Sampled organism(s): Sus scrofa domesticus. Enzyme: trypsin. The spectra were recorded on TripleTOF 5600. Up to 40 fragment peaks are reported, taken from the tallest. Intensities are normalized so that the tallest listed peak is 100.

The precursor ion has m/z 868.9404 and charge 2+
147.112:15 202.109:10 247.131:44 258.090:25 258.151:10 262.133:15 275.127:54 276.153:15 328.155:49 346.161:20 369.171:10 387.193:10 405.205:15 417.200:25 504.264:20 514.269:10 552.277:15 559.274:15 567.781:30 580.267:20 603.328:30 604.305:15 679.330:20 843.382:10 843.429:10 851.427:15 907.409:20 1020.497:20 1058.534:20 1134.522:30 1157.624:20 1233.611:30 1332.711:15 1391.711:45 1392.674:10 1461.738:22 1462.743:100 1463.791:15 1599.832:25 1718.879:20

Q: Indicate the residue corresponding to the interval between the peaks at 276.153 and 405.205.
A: Gap: 129.052 | Match: glutamate (E) | Residue mass: 129.043

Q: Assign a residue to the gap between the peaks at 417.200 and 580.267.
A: Difference 163.067, in line with tyrosine (Y) (residue mass 163.063).

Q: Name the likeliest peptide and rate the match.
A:
1. HHAAYVNNLNVVEEK: confident

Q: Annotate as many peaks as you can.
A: 147.112 (y1), 247.131 (a2), 275.127 (b2), 276.153 (y2), 328.155 (b3-H2O), 346.161 (b3), 387.193 (y3-H2O), 405.205 (y3), 417.200 (b4), 504.264 (y4), 567.781 (b10(2+)), 580.267 (b5), 603.328 (y5), 679.330 (b6), 907.409 (b8), 1020.497 (b9), 1058.534 (y9), 1134.522 (b10), 1157.624 (y10), 1233.611 (b11), 1391.711 (y12), 1461.738 (b13), 1462.743 (y13), 1599.832 (y14)

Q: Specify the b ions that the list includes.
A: b2, b3, b4, b5, b6, b8, b9, b10, b11 and b13.

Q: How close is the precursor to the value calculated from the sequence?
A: Referenced to the computed m/z of 868.9394, the error is +1.2 ppm.